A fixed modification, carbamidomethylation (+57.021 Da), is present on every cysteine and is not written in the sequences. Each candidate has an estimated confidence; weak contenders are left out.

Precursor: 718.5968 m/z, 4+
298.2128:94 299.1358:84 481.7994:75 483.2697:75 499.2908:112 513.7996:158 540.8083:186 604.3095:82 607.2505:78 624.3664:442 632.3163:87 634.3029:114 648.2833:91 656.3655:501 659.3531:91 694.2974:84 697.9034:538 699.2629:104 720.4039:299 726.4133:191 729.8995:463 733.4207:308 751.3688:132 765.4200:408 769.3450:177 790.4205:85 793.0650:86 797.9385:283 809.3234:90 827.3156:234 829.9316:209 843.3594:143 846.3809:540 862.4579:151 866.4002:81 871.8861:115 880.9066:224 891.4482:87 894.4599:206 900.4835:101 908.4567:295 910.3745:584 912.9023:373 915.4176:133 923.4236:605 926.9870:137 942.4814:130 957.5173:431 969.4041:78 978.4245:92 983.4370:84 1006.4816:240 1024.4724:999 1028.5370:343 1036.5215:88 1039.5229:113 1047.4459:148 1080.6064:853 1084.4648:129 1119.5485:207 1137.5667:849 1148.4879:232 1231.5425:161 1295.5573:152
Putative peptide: TDSEHEQKEEEAFGVELPLRPGM[+15.9949]AR
Confidence: 0.75
Alternative assignments: TDSEHEQKEEEAFGVELPLRP[+15.9949]GMAR, 0.15
From protein: threonine--tRNA ligase (BN1205_007520, B9Q2S1)
Organism: Toxoplasma gondii
Peak annotations, assuming the first: y9++ 513.7996 | y12++ 656.3655 | y13++ 729.8995 | y14++ 765.4200 | y15++ 829.9316 | y16++ 894.4599 | b6 699.2629 | b7 827.3156 | b9 1084.4648 | b10++ 607.2505 | b14++ 809.3234 | y5-CH4SO 483.2697 | y9-CH4SO++ 481.7994 | y12-CH4SO++ 624.3664 | y13-CH4SO++ 697.9034 | y14-CH4SO++ 733.4207 | y15-CH4SO++ 797.9385 | y16-CH4SO++ 862.4579

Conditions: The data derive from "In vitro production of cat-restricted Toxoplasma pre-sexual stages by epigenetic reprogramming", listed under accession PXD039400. Organisms in this study: Homo sapiens and Toxoplasma gondii RH. Sample details: strain: RH AP2XII-1 mAID / AP2XI-2 mAID; material: infected human foreskin fibroblast cells; genotype: AP2XII-1 and AP2XI-2 conditional double knockdown (auxin-inducible degron); treatment: indole-3-acetic acid (AP2 depletion); time: 48 h; medium: DMEM with 10% fetal bovine serum. The proteins were cleaved with trypsin. Instrument used: Q Exactive HF.